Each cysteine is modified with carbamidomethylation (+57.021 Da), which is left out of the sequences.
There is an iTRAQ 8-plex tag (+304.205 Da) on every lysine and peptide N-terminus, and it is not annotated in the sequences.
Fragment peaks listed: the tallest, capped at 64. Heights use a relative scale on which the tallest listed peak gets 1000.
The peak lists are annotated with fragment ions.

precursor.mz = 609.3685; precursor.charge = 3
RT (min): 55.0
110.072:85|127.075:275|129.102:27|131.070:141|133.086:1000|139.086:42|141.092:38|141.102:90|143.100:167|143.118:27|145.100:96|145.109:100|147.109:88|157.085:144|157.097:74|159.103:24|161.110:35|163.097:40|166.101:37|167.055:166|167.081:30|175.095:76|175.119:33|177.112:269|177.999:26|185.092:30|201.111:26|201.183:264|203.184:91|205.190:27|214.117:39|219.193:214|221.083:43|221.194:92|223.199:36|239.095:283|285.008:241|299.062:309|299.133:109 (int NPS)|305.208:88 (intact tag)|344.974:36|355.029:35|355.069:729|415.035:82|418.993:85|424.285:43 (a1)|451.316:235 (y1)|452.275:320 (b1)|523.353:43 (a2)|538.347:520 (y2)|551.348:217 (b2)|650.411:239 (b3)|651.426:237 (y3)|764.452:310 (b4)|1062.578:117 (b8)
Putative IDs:
  FVVNPSGGLISK (confidence 99%)
PTMs: only the fixed ones
Calculated monoisotopic mass: 1825.0923 Da
Precursor mass error: -4.7 ppm
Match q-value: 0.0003
Measured neutral mass: 1825.084 Da
Order not fixed by the main ion series: P5-G8

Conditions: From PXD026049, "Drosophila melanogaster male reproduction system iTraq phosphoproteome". Origin (species): Drosophila melanogaster. The study asks how Wolbachia (wMel) infection changes the phosphoproteome of the male reproductive system of Drosophila melanogaster, in relation to spermatogenesis. Male reproductive systems from Wolbachia-infected flies and uninfected (Wolbachia-free) flies were compared in three biological replicates each using iTRAQ labelling and phosphopeptide enrichment. The sample: material: male reproductive system (testis, accessory gland, ejaculatory duct, ejaculatory bulb); extract: TiO2 phosphopeptide enrichment; mixed conditions: Wolbachia wMel-infected and uninfected males, 3 replicates each. Enzymatic digestion was performed using trypsin. Fragmentation: HCD; instrument: Q Exactive HF.